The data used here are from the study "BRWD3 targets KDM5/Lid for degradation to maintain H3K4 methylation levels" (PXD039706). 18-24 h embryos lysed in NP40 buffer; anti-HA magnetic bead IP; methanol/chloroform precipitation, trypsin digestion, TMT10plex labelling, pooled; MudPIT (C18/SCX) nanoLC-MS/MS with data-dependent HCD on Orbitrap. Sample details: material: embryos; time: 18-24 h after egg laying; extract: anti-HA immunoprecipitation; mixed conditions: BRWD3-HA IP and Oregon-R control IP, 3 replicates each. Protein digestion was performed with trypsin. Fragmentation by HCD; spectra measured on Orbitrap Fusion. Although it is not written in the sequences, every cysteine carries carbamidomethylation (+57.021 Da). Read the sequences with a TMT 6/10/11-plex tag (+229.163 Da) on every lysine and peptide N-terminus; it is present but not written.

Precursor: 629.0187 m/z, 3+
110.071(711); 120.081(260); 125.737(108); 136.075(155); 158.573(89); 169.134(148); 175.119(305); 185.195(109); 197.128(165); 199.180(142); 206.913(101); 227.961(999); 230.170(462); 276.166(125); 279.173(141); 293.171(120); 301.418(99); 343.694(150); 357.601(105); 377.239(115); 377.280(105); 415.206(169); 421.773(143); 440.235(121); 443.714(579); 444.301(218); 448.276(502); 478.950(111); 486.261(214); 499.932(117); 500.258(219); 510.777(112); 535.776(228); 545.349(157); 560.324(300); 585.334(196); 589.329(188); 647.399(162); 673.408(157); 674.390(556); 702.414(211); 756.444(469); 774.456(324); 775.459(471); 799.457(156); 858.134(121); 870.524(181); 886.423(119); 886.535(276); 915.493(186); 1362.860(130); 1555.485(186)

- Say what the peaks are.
  110.071 (imm H), 443.714 (b6 2+), 448.276 (b2), 230.170 (whole tag), 175.119 (y1), 886.535 (y8), 120.081 (imm F), 535.776 (b8 2+), 500.258 (b7 2+), 702.414 (y6), 585.334 (b3), 589.329 (y5), 415.206 (b5 2+), 276.166 (y2), 293.171 (b3 2+), 886.423 (b6), 377.239 (b1)

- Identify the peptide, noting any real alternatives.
  FAHEN[Deamidated]GIALIIAETR (highly likely, 95%)

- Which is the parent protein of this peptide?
  E1 ubiquitin-activating enzyme (Uba1, Q8T0L3), residues 323 to 337.